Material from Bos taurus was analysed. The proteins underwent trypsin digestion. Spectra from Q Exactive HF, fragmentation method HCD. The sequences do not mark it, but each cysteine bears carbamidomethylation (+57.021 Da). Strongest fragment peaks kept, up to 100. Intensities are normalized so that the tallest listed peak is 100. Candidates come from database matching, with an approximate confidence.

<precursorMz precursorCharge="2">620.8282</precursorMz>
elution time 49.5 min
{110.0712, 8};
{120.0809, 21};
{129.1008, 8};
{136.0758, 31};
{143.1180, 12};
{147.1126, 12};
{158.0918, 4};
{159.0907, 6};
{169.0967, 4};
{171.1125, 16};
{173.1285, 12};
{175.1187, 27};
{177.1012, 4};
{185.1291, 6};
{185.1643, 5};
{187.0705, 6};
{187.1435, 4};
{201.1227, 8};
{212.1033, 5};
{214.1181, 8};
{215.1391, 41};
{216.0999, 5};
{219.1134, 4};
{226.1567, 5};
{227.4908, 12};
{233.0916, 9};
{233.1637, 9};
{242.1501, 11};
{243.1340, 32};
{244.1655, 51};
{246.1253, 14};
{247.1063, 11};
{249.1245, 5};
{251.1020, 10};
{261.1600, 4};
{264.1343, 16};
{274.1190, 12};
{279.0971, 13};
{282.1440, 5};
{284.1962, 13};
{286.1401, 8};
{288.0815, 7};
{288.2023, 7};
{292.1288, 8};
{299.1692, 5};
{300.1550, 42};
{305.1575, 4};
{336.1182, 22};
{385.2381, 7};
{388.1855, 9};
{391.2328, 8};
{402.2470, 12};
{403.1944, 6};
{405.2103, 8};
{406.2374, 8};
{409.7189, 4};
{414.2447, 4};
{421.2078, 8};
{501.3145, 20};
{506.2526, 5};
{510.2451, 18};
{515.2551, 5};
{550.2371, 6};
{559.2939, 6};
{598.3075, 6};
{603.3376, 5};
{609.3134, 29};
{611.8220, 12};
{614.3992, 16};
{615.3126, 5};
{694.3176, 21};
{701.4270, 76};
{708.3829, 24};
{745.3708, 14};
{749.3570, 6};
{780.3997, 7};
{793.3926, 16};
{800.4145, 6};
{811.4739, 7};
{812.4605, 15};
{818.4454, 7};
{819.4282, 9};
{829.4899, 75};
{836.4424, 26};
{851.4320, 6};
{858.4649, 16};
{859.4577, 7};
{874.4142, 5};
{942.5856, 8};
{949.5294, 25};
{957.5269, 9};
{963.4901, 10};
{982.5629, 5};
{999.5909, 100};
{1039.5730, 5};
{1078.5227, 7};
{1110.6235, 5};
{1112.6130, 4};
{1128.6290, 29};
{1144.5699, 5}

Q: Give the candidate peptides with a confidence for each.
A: QYLQVVGMFR
Certainty: 99%

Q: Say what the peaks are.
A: 120.0809: imm. F | 136.0758: imm. Y | 158.0918: y1-NH3 | 175.1187: y1 | 264.1343: a2 | 274.1190: b2-H2O | 292.1288: b2 | 305.1575: y5 2+ | 388.1855: b3-NH3 | 405.2103: b3 | 510.2451: y4 | 515.2551: b4-H2O | 609.3134: y5 | 611.8220: precursor-H2O 2+ | 615.3126: b5-NH3 | 708.3829: y6 | 819.4282: y7-NH3 | 836.4424: y7 | 949.5294: y8 | 1112.6130: y9
Probable co-eluting peptide: IEGLQSLVNLR [z=2] - 243.1340: b2 | 288.2023: y2 | 300.1550: b3 | 402.2470: y3 | 501.3145: y4 | 614.3992: y5 | 701.4270: y6 | 829.4899: y7 | 999.5909: y9 | 1128.6290: y10